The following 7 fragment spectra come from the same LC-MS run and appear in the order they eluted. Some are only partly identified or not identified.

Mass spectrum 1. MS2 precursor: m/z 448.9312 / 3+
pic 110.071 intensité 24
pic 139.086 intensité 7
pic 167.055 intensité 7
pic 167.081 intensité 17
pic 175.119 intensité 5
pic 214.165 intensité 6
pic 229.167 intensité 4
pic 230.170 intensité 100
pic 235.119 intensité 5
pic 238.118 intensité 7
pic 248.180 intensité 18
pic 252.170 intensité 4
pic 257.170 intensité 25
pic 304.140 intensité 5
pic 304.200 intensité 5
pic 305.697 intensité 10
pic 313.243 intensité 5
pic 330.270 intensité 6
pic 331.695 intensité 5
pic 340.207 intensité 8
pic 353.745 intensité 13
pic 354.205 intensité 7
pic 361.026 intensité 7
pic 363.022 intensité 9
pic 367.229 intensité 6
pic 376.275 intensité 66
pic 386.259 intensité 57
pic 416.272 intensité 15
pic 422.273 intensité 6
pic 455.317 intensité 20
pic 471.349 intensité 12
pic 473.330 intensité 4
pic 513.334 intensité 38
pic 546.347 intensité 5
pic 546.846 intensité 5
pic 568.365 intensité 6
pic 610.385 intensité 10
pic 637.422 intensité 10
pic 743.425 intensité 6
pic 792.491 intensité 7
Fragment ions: nothing assigned
Suggested sequence: not identified

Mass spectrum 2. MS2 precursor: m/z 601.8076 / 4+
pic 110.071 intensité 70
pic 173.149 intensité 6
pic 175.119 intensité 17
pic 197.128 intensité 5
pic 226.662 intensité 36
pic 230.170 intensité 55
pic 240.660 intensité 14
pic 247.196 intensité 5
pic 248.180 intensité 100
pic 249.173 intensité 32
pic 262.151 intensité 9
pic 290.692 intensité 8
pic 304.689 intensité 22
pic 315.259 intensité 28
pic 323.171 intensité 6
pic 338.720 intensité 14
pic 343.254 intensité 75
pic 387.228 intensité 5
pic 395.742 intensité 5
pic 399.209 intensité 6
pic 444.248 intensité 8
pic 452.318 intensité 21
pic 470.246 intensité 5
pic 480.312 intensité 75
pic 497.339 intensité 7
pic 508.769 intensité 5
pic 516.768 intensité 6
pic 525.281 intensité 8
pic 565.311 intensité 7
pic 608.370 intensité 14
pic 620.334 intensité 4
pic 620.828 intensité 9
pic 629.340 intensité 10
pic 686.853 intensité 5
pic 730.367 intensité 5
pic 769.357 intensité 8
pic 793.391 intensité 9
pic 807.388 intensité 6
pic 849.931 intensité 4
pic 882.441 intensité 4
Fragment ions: nothing assigned
Suggested sequence: not identified

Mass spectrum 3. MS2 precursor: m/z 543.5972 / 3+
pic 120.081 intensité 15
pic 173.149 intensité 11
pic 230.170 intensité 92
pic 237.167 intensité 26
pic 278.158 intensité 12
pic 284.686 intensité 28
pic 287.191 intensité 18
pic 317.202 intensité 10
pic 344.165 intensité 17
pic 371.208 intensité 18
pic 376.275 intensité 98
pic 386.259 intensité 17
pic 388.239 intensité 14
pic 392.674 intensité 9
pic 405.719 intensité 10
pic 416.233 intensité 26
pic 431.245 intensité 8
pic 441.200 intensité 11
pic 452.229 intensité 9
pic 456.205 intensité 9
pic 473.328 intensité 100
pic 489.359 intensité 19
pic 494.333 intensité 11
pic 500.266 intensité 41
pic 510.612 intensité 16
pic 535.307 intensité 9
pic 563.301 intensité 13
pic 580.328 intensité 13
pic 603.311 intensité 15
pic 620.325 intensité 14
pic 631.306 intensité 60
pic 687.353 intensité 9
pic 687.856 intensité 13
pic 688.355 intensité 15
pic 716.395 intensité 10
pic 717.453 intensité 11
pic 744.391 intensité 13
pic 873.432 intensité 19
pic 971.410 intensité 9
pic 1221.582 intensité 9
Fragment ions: y1 +K[+229.1629] at 376.275, y2 +P at 473.328, y2++ at 237.167, b1 +[+229.1629]-G at 287.191, b4 +SC[+57.0215]P at 631.306, a4 at 603.311, internal-PSPSS at 456.205, whole tag at 230.170
Suggested sequence: [+229.1629]-GSC[+57.0215]PSPSSS[+79.9663]PK[+229.1629]
Match confidence: speculative
Other candidates: [+229.1629]-GSC[+57.0215]PS[+79.9663]PSSSPK[+229.1629], speculative
Too few site-determining ions to place the modification firmly.

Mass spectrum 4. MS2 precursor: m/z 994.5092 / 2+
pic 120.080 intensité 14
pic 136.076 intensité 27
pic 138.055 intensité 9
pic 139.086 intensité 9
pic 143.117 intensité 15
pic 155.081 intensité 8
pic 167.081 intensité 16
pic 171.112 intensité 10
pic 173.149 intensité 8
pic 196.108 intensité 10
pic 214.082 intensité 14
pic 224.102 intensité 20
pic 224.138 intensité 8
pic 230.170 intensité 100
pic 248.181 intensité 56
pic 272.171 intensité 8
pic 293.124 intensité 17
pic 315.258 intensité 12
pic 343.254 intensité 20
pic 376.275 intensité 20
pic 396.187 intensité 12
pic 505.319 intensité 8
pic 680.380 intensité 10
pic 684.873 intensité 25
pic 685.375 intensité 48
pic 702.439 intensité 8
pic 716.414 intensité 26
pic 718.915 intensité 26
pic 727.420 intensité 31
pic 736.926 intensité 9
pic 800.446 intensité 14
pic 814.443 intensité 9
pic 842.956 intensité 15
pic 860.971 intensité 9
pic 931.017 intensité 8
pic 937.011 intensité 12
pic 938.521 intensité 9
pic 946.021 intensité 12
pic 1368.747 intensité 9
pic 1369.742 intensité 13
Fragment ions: nothing assigned
Suggested sequence: unassigned

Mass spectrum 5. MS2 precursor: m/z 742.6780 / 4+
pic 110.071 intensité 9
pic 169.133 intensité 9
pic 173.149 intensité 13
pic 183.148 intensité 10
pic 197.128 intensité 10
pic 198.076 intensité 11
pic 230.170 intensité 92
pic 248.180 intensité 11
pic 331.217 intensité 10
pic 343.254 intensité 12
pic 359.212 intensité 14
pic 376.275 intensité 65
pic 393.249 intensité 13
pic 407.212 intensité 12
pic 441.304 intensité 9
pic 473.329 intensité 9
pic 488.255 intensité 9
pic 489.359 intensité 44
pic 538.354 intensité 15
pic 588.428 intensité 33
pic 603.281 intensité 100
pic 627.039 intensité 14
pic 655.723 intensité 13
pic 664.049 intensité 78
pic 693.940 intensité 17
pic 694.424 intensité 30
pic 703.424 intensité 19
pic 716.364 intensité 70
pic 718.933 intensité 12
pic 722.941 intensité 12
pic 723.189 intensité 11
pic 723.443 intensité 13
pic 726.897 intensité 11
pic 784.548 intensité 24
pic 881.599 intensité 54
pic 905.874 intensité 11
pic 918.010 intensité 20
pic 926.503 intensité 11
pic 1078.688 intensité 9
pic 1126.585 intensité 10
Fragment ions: nothing assigned
Suggested sequence: none found

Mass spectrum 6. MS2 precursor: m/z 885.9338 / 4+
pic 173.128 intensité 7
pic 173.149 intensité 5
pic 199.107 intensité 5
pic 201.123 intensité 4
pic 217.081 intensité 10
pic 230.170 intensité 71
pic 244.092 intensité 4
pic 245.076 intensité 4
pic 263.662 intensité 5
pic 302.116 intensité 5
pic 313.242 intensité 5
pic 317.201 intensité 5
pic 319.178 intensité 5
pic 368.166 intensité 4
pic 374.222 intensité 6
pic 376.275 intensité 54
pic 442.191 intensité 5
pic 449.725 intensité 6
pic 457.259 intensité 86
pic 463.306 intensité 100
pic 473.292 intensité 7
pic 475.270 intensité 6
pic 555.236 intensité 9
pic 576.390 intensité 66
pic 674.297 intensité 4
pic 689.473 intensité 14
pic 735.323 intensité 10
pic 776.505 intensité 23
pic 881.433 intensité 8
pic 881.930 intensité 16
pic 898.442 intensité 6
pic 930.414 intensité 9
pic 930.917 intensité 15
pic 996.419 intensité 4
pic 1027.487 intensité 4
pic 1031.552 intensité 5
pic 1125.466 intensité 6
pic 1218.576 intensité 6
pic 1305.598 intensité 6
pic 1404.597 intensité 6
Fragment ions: y1 +K[+229.1629] at 376.275, y2 +S at 463.306, y3 +L at 576.390, y4 +L at 689.473, y5 +S at 776.505, b1 +[+229.1629]-S at 317.201, b2 +G at 374.222, b3 +T[+79.9663] at 555.236, b7 at 996.419, b8 +E at 1125.466, b12++ at 930.414, b3-H3PO4 at 457.259, b5-H2O at 735.323, b7-H3PO4 at 898.442, b8-H3PO4 at 1027.487, b11-H3PO4 at 1404.597, precursor-H2O++++ at 881.433, internal-SL-CO at 173.128, internal-PT at 199.107, internal-SL at 201.123, internal-DT at 217.081, internal-QD at 244.092, internal-DE at 245.076, internal-PTQD at 442.191, internal-DK[+229.1629] at 473.292, whole tag at 230.170, b12++ iso1 at 930.917
Suggested sequence: [+229.1629]-SGT[+79.9663]PTQDEMMDK[+229.1629]PTSSSVDTMSLLSK[+229.1629]
Match confidence: good
Other candidates: none
Modified residues: a TMT 6/10/11-plex tag on the N-terminus, phosphorylation on T3, a TMT 6/10/11-plex tag on K12 and a TMT 6/10/11-plex tag on K26
Cleavages seen: 11 of 25
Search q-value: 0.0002
Protein: Regulation of nuclear pre-mRNA domain-containing protein 2 (RPRD2, Q5VT52)
Order taken from the database: P4-D7, M9-K12, P13-M21

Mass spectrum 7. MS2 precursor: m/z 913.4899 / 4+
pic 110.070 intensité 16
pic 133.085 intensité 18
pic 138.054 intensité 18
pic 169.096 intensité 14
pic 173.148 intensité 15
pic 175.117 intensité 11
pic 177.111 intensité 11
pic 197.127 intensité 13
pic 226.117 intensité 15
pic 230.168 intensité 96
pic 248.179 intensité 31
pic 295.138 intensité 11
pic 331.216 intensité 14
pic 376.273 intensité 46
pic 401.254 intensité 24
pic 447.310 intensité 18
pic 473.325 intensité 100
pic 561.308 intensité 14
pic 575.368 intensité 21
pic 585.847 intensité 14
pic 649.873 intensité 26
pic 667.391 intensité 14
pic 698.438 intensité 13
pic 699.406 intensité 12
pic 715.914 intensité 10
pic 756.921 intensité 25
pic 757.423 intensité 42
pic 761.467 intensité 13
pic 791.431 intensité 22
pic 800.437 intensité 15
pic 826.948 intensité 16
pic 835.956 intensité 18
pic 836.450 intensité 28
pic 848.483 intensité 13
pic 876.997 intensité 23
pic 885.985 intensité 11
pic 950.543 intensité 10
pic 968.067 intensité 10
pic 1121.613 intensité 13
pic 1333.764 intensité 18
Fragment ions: y1 +K[+229.1629] at 376.273, y2 +A at 447.310, y3 +Q at 575.368, y5 +SV at 761.467, b7++ at 585.847, b8++ +Q at 649.873, b9++ +V at 699.406, b10++ +D at 756.921, b11++ +S at 800.437, b12++ +A at 835.956, b11-H2O++ at 791.431, b12-H2O++ at 826.948, internal-GPA at 226.117, whole tag at 230.168, b10++ iso1 at 757.423, b12++ iso1 at 836.450
Suggested sequence: [+229.1629]-K[+229.1629]QEGPATQVDSAVGTLPATS[+79.9663]PQSTSVQAK[+229.1629]
Match confidence: tentative
Other candidates: [+229.1629]-K[+229.1629]QEGPATQVDSAVGTLPATSPQS[+79.9663]TSVQAK[+229.1629], speculative; [+229.1629]-K[+229.1629]QEGPATQVDSAVGTLPATSPQST[+79.9663]SVQAK[+229.1629], speculative; [+229.1629]-K[+229.1629]QEGPATQVDSAVGT[+79.9663]LPATSPQSTSVQAK[+229.1629], speculative
Too few site-determining ions to place the modification firmly.

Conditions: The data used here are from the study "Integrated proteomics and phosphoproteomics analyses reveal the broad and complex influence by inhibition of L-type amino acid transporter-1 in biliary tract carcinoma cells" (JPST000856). organism=Homo sapiens. Cells treated with JPH203 for 1 day; proteins digested, TMT-labelled, phosphopeptides enriched by immobilized metal affinity chromatography (IMAC) or whole proteome analysed; fractionated; LC-MS/MS on Q Exactive with MS2-based TMT quantitation. Digested with trypsin. Data were collected on Q Exactive.